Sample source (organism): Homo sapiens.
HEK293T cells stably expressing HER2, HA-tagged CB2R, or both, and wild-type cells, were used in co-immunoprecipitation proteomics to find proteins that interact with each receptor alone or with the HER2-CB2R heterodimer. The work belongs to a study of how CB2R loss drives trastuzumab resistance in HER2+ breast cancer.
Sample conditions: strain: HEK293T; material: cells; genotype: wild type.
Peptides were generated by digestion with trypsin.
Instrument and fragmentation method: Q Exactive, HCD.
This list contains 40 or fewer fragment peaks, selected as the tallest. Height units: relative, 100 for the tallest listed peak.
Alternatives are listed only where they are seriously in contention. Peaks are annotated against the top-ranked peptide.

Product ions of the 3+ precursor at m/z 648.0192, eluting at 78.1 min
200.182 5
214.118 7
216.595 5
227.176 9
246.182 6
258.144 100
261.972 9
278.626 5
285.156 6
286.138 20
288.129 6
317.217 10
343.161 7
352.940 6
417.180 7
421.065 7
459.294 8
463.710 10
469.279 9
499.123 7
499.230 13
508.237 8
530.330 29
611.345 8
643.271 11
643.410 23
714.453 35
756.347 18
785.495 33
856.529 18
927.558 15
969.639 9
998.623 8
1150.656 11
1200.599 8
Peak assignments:
y2 246.182
y3 317.217
y5 459.294
y6 530.330
y7 643.410
y8 714.453
y9 785.495
y10 856.529
y11 927.558
b2 286.138
b3 343.161
b6 643.271
b7 756.347
a2 258.144
int. AAA 214.118
int. GNL 285.156
Leading candidate: (cam)-DIGEGNLSTAAAAALAAAAVK
Estimated confidence: about even, 60%
Alternative assignments: D(cam)IGEGNLSTAAAAALAAAAVK (less likely, 10%); other (less likely, 30%)
Observed mass: 1941.036 Da